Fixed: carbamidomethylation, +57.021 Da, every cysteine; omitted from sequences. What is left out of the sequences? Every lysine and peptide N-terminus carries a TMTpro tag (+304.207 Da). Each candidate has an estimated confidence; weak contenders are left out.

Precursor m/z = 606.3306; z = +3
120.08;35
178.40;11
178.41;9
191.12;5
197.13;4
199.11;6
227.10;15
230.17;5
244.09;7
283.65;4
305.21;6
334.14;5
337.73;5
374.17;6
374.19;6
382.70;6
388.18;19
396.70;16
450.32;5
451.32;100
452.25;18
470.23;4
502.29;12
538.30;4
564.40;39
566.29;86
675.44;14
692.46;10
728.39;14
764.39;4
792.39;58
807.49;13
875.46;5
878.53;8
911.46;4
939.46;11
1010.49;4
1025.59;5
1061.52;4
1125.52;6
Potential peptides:
* M[Oxidation]NPEFADQIK 99%
Mods: oxidation on M1 | Calculated monoisotopic mass: 1815.9686 Da | Error: +0.7 ppm | Cleavages seen: 8 of 9 | From protein: ERC protein 2 (ERC2, O15083) | Precursor neutral mass: 1815.970 Da
Annotation:
120.08;35 [imm F]
178.40;11 [unknown]
178.41;9 [unknown]
191.12;5 [unknown]
197.13;4 [unknown]
199.11;6 [int. PE-CO]
227.10;15 [int. PE]
230.17;5 [unknown]
244.09;7 [int. DQ]
283.65;4 [unknown]
305.21;6 [cleaved tag]
334.14;5 [int. FAD]
337.73;5 [unknown]
374.17;6 [int. PEF]
374.19;6 [unknown]
382.70;6 [unknown]
388.18;19 [unknown]
396.70;16 [unknown]
450.32;5 [unknown]
451.32;100 [y1]
452.25;18 [b1]
470.23;4 [unknown]
502.29;12 [b2-CH4SO]
538.30;4 [a2]
564.40;39 [y2]
566.29;86 [b2]
675.44;14 [y3-NH3]
692.46;10 [y3]
728.39;14 [b4-CH4SO]
764.39;4 [a4]
792.39;58 [b4]
807.49;13 [y4]
875.46;5 [b5-CH4SO]
878.53;8 [y5]
911.46;4 [a5]
939.46;11 [b5]
1010.49;4 [b6]
1025.59;5 [y6]
1061.52;4 [b7-CH4SO]
1125.52;6 [b7]

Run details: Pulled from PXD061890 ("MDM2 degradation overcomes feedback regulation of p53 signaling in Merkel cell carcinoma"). The sample is from Homo sapiens. The enzyme used for digestion was trypsin. The fragmentation method was HCD, and the measurements were made on Orbitrap Fusion Lumos.